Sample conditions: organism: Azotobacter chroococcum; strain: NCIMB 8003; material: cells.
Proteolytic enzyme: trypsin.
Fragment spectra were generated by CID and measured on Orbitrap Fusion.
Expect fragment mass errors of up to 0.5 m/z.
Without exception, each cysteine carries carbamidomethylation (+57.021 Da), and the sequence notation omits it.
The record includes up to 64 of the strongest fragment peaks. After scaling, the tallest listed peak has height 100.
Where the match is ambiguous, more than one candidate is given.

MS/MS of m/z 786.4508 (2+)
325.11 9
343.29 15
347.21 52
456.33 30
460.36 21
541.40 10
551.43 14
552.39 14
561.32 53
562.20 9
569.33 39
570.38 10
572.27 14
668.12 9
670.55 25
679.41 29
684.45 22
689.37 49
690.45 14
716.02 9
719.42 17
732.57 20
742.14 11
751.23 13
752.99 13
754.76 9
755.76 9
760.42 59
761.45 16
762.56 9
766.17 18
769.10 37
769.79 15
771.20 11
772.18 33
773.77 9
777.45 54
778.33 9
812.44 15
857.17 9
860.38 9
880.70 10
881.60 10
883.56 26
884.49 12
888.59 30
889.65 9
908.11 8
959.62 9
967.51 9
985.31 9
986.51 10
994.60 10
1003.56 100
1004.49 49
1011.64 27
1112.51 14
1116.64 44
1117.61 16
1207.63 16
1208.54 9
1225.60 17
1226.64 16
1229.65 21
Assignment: LTQLLDQAQTLTAR
P(correct): 99%
Intensity explained: 72%
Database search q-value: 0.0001
Peaks accounted for:
325.11 9 unknown
343.29 15 b3
347.21 52 y3
456.33 30 b4
460.36 21 y4
541.40 10 a5
551.43 14 b5-H2O
552.39 14 b5-NH3
561.32 53 y5
562.20 9 y5 iso1
569.33 39 b5
570.38 10 b5 iso1
572.27 14 unknown
668.12 9 unknown
670.55 25 unknown
679.41 29 y12^2
684.45 22 b6
689.37 49 y6
690.45 14 y6 iso1
716.02 9 unknown
719.42 17 unknown
732.57 20 unknown
742.14 11 unknown
751.23 13 unknown
752.99 13 unknown
754.76 9 unknown
755.76 9 unknown
760.42 59 y7
761.45 16 y7 iso1
762.56 9 unknown
766.17 18 unknown
769.10 37 unknown
769.79 15 unknown
771.20 11 unknown
772.18 33 unknown
773.77 9 unknown
777.45 54 p-H2O^2
778.33 9 unknown
812.44 15 b7
857.17 9 unknown
860.38 9 unknown
880.70 10 unknown
881.60 10 unknown
883.56 26 b8
884.49 12 b8 iso1
888.59 30 y8
889.65 9 y8 iso1
908.11 8 unknown
959.62 9 unknown
967.51 9 unknown
985.31 9 unknown
986.51 10 y9-NH3
994.60 10 b9-NH3
1003.56 100 y9
1004.49 49 y9 iso1
1011.64 27 b9
1112.51 14 b10
1116.64 44 y10
1117.61 16 y10 iso1
1207.63 16 b11-H2O
1208.54 9 b11-H2O iso1
1225.60 17 b11
1226.64 16 b11 iso1
1229.65 21 y11